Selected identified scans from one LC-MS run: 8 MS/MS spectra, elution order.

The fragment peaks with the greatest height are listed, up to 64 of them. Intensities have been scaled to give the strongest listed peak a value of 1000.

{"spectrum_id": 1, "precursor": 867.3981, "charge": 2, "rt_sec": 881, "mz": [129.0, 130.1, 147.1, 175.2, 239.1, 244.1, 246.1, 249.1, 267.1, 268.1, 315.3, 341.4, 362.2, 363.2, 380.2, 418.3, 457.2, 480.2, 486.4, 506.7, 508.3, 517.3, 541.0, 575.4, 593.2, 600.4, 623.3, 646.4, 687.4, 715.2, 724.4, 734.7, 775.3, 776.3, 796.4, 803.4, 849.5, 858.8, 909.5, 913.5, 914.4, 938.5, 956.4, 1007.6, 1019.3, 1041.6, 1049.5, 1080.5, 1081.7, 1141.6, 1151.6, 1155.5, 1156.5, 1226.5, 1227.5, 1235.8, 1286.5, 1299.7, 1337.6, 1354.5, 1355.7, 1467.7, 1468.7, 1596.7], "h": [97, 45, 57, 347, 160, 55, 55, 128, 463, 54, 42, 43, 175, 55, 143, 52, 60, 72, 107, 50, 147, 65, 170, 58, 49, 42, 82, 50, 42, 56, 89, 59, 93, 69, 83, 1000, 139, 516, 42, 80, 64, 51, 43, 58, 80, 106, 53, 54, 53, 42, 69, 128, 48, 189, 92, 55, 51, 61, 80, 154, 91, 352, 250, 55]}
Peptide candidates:
* HELQANCYEEVKDR (prob. 0.90)
Source protein: Cofilin-1 (CFL1, P23528)
Ion assignments:
m/z 175.2: y_1
m/z 239.1: a_2
m/z 249.1: b_2-H2O
m/z 267.1: b_2
m/z 362.2: b_3-H2O
m/z 380.2: b_3
m/z 418.3: y_3
m/z 480.2: a_4
m/z 508.3: b_4
m/z 517.3: y_4
m/z 646.4: y_5
m/z 775.3: y_6
m/z 796.4: b_7
m/z 858.8: p-H2O 2+
m/z 938.5: y_7
m/z 1041.6: y_8
m/z 1155.5: y_9
m/z 1156.5: y_9 isotope
m/z 1226.5: y_10
m/z 1227.5: y_10 isotope
m/z 1299.7: b_11-NH3
m/z 1337.6: y_11-NH3
m/z 1354.5: y_11
m/z 1355.7: y_11 isotope
m/z 1467.7: y_12
m/z 1468.7: y_12 isotope
m/z 1596.7: y_13

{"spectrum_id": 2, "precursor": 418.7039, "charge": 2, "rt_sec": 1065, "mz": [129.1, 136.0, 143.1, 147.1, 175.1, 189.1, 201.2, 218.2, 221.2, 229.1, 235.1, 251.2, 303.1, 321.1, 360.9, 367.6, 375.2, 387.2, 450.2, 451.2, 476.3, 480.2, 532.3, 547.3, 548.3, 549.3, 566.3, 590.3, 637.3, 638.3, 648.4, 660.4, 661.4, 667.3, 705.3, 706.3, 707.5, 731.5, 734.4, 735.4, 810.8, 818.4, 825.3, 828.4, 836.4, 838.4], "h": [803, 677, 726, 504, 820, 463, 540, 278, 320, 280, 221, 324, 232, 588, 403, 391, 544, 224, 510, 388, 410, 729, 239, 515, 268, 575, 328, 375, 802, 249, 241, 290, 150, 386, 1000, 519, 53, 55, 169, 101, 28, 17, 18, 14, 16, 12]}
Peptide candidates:
* MGVVECAK (prob. 0.90)
Source protein: Proliferation-associated protein 2G4 (PA2G4, Q9UQ80)
Ion assignments:
m/z 129.1: y_1-H2O
m/z 147.1: y_1
m/z 189.1: b_2
m/z 218.2: y_2
m/z 303.1: y_3-H2O
m/z 321.1: y_3
m/z 387.2: b_4
m/z 450.2: y_4
m/z 532.3: y_5-NH3
m/z 549.3: y_5
m/z 648.4: y_6
m/z 705.3: y_7
m/z 706.3: y_7 isotope

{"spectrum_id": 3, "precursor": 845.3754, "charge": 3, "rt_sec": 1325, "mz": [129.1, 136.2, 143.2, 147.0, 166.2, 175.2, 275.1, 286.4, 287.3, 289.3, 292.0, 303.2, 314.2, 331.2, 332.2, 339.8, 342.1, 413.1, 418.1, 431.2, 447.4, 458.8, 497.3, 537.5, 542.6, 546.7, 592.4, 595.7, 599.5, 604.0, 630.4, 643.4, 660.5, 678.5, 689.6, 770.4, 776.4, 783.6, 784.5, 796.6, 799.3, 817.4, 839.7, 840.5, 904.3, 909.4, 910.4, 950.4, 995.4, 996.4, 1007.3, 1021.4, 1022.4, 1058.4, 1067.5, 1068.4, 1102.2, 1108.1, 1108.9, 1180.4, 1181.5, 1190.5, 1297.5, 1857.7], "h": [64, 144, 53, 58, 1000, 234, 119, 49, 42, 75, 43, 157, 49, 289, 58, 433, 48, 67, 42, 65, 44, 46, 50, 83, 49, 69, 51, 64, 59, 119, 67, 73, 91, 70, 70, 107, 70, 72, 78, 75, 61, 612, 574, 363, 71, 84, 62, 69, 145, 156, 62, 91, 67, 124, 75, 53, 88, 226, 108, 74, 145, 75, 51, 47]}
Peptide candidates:
* YRTTSSANNPNLMYQDECDRR (prob. 0.90)
Source protein: Probable ATP-dependent RNA helicase DDX17 (DDX17, Q92841)
Ion assignments:
m/z 136.2: imm(Y)
m/z 166.2: y_2 2+
m/z 175.2: y_1
m/z 275.1: y_4 2+
m/z 303.2: b_2-NH3
m/z 314.2: y_2-NH3
m/z 331.2: y_2
m/z 339.8: y_5 2+
m/z 542.6: y_8 2+
m/z 546.7: b_10 2+
m/z 592.4: b_5-NH3
m/z 604.0: b_11 2+
m/z 660.5: b_12 2+
m/z 770.4: y_12 2+
m/z 776.4: y_6-NH3
m/z 839.7: p-H2O 3+
m/z 904.3: y_7-NH3
m/z 995.4: b_9
m/z 1007.3: y_17 2+
m/z 1067.5: y_8-NH3
m/z 1068.4: y_8-NH3 isotope
m/z 1102.2: b_19 2+
m/z 1108.1: y_19 2+
m/z 1180.4: b_20 2+

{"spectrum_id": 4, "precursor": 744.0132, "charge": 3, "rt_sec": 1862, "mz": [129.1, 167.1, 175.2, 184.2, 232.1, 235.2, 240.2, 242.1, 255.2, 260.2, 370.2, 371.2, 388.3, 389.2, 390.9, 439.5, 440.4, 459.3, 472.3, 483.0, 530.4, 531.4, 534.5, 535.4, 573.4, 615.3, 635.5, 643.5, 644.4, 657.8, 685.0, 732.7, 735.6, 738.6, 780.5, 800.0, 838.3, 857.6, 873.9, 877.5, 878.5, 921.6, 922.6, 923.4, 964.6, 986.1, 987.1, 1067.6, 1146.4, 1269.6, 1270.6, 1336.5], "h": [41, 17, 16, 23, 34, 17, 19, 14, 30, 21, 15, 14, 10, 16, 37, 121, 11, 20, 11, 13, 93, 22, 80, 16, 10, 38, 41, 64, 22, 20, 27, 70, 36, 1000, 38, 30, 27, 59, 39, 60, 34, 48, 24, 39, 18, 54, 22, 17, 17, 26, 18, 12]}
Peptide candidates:
* QMEKDETVSDCSPHIANIGR (prob. 0.90)
Source protein: F-actin-capping protein subunit beta (CAPZB, P47756)
Ion assignments:
m/z 175.2: y_1
m/z 260.2: b_2
m/z 390.9: y_7 2+
m/z 439.5: y_8 2+
m/z 459.3: y_4
m/z 530.4: y_5
m/z 531.4: y_5 isotope
m/z 534.5: y_10 2+
m/z 635.5: y_12 2+
m/z 643.5: y_6
m/z 644.4: y_6 isotope
m/z 685.0: y_13 2+
m/z 735.6: y_14 2+
m/z 780.5: y_7
m/z 800.0: y_15 2+
m/z 857.6: y_16 2+
m/z 877.5: y_8
m/z 878.5: y_8 isotope
m/z 921.6: y_17 2+
m/z 964.6: y_9
m/z 986.1: y_18 2+
m/z 1067.6: y_10
m/z 1269.6: y_12
m/z 1270.6: y_12 isotope

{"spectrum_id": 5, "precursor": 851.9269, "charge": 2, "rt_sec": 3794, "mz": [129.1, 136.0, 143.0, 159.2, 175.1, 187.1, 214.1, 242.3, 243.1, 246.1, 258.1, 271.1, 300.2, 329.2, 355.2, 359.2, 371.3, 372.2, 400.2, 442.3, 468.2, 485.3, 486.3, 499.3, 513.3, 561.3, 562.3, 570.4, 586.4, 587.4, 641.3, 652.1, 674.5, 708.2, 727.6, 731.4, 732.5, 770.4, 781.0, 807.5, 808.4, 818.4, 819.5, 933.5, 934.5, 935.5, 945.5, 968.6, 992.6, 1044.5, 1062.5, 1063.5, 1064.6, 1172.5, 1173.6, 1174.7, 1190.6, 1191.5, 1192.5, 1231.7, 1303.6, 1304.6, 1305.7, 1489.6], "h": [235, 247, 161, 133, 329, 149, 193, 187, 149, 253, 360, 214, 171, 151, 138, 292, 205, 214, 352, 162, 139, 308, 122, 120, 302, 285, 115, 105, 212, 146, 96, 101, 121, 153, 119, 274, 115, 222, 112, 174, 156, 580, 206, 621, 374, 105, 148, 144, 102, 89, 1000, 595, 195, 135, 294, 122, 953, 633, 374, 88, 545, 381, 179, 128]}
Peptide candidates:
* AAAGELQEDSGLCVLAR (prob. 0.90)
Source protein: EF-hand domain-containing protein D2 (EFHD2, Q96C19)
Ion assignments:
m/z 143.0: b_2
m/z 175.1: y_1
m/z 214.1: b_3
m/z 246.1: y_2
m/z 271.1: b_4
m/z 359.2: y_3
m/z 372.2: a_5
m/z 400.2: b_5
m/z 485.3: a_6
m/z 513.3: b_6
m/z 561.3: y_5
m/z 562.3: y_5 isotope
m/z 641.3: b_7
m/z 674.5: y_6
m/z 731.4: y_7
m/z 732.5: y_7 isotope
m/z 770.4: b_8
m/z 781.0: y_15 2+
m/z 818.4: y_8
m/z 819.5: y_8 isotope
m/z 933.5: y_9
m/z 934.5: y_9 isotope
m/z 1044.5: y_10-H2O
m/z 1062.5: y_10
m/z 1063.5: y_10 isotope
m/z 1172.5: y_11-H2O
m/z 1173.6: y_11-NH3
m/z 1174.7: y_11-NH3 isotope
m/z 1190.6: y_11
m/z 1191.5: y_11 isotope
m/z 1303.6: y_12
m/z 1304.6: y_12 isotope
m/z 1489.6: y_14

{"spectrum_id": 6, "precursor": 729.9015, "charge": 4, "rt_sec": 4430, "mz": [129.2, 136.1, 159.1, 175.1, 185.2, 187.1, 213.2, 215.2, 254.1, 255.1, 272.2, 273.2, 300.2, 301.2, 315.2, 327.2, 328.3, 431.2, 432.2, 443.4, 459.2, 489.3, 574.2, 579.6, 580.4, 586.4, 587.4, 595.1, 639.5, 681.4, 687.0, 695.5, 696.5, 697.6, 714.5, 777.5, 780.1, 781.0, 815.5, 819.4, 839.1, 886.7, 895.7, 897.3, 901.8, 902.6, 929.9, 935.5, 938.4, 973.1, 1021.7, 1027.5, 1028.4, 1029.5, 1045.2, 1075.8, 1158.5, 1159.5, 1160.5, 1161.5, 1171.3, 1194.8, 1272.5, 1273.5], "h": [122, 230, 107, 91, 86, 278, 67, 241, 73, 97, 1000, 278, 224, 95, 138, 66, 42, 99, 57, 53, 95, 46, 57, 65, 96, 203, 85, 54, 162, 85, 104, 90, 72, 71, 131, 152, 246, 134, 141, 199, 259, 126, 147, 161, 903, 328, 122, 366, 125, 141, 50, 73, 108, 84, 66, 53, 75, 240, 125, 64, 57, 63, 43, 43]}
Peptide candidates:
* LTGMAFRVPTANVSVVDLTCRLEKPAK (prob. 0.90)
Source protein: Glyceraldehyde-3-phosphate dehydrogenase (GAPDH, P04406)
Ion assignments:
m/z 187.1: a_2
m/z 215.2: b_2
m/z 254.1: b_3-H2O
m/z 272.2: b_3
m/z 315.2: y_3
m/z 443.4: y_4
m/z 681.4: y_19 3+
m/z 687.0: y_12 2+
m/z 714.5: b_14-H2O 2+ or y_20 3+
m/z 777.5: b_7
m/z 780.1: y_14 2+
m/z 815.5: y_22 3+
m/z 839.1: y_23 3+
m/z 886.7: y_16 2+
m/z 901.8: y_25 3+
m/z 935.5: y_26 3+
m/z 1027.5: y_9-H2O

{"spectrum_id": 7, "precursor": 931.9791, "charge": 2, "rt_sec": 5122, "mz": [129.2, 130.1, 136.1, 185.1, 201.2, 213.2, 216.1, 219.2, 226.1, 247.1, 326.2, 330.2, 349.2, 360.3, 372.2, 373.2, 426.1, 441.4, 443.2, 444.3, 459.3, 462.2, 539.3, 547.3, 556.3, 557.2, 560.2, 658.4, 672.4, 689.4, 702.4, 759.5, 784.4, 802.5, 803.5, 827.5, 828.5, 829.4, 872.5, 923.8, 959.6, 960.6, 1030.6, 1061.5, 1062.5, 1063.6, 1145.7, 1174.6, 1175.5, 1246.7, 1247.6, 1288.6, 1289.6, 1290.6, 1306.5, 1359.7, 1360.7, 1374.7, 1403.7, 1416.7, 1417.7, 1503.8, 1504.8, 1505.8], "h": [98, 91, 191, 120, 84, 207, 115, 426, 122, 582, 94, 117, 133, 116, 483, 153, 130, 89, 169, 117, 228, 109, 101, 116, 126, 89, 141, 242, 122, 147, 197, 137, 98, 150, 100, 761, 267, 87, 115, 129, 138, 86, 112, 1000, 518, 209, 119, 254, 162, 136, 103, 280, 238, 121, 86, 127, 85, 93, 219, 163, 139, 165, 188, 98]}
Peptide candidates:
* FVLSGANIMCPGLTSPGAK (prob. 0.90)
Ion assignments:
m/z 201.2: y_2-NH3
m/z 219.2: a_2
m/z 247.1: b_2
m/z 360.3: b_3
m/z 372.2: y_4
m/z 373.2: y_4 isotope
m/z 459.3: y_5
m/z 547.3: a_6
m/z 560.2: y_6
m/z 672.4: b_7-NH3
m/z 689.4: b_7
m/z 784.4: b_8-H2O
m/z 802.5: b_8
m/z 803.5: b_8 isotope
m/z 827.5: y_9
m/z 828.5: y_9 isotope
m/z 1061.5: y_11
m/z 1062.5: y_11 isotope
m/z 1174.6: y_12
m/z 1175.5: y_12 isotope
m/z 1288.6: y_13
m/z 1289.6: y_13 isotope
m/z 1359.7: y_14
m/z 1360.7: y_14 isotope
m/z 1416.7: y_15
m/z 1417.7: y_15 isotope
m/z 1503.8: y_16
m/z 1504.8: y_16 isotope

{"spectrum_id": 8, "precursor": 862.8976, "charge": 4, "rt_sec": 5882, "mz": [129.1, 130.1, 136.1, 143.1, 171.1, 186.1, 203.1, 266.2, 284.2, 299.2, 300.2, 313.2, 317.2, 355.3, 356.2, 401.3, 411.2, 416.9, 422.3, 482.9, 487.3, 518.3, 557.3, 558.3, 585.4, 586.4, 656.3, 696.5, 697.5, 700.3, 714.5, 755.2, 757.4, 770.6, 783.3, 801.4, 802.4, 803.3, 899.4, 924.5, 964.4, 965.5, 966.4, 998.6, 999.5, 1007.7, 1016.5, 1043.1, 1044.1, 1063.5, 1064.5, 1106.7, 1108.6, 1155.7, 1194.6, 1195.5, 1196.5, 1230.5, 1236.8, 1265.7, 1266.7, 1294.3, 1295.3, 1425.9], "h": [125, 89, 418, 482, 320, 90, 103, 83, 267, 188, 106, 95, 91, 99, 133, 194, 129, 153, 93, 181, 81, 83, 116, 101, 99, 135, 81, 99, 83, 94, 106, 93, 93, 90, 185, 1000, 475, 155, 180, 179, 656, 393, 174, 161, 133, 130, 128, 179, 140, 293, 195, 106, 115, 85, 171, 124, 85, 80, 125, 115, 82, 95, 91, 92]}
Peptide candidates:
* AVQGMLDFDYVCSRDEPSVAAMVYPFTGDHK (prob. 0.90)
Source protein: ATP-citrate synthase (ACLY, P53396)
Ion assignments:
m/z 129.1: y_1-H2O
m/z 136.1: imm(Y)
m/z 143.1: a_2
m/z 171.1: b_2
m/z 266.2: y_2-H2O
m/z 284.2: y_2
m/z 299.2: b_3
m/z 356.2: b_4
m/z 401.3: y_7 2+
m/z 482.9: y_8 2+
m/z 487.3: b_5
m/z 557.3: y_5
m/z 770.6: y_21 3+
m/z 801.4: y_7
m/z 802.4: y_7 isotope
m/z 964.4: y_8
m/z 965.5: y_8 isotope
m/z 998.6: b_18-H2O 2+
m/z 1007.7: b_18 2+
m/z 1063.5: y_9
m/z 1064.5: y_9 isotope
m/z 1194.6: y_10
m/z 1195.5: y_10 isotope
m/z 1236.8: y_22 2+
m/z 1265.7: y_11
m/z 1266.7: y_11 isotope
m/z 1294.3: y_23 2+

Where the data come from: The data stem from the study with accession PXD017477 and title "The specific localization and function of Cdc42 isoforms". Sample source (organism): Homo sapiens. Experimental condition: strain: HEK; material: cell lysate; extract: GFP-Trap immunoprecipitation, on-bead trypsin/LysC digest; time: 2 days after transfection. The digestion used trypsin. The instrument was Orbitrap Fusion, and the fragmentation method was HCD. Fragment tolerance: 0.5 m/z.